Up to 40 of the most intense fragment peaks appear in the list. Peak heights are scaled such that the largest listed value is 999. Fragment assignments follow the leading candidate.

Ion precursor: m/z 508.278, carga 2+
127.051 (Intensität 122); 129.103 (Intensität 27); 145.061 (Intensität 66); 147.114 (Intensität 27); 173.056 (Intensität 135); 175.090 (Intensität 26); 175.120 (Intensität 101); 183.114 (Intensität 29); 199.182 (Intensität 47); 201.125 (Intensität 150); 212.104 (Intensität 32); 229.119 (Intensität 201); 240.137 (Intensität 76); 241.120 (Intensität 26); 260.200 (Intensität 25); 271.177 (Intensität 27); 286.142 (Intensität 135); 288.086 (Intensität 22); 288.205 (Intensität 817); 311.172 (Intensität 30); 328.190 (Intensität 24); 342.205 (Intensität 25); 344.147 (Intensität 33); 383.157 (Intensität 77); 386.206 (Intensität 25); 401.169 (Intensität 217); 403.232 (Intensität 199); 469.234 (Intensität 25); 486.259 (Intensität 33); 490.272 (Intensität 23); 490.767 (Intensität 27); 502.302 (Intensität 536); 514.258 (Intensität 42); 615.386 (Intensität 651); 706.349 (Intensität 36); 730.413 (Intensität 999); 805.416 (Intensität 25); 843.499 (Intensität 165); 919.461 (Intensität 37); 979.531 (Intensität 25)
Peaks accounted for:
mz,ion
175.120,y1
288.205,y2
403.232,y3
502.302,y4
615.386,y5
730.413,y6
843.499,y7
173.056,b2
286.142,b3
401.169,b4
514.258,b5
271.177,y2-17
386.206,y3-17
383.157,b4-18
145.061,a2
486.259,a5
201.125,DL-28 internal
229.119,DL internal
328.190,DIV internal
342.205,LDI internal
344.147,DLD internal
Candidates:
  GDLDIVDLR (99%)
Chemical formula: C43H74N12O16 | Explained intensity: 87% | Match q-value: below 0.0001

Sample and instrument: Sample conditions: material: cells; genotype: wild type; treatment: electron donor: ethanol; dose: 20 mM; medium: sulfate basal medium with cobalt and vitamin B12; time: mid-exponential phase. Enzyme used for proteolysis: trypsin. Spectra were recorded on Orbitrap Exploris 480 using HCD fragmentation.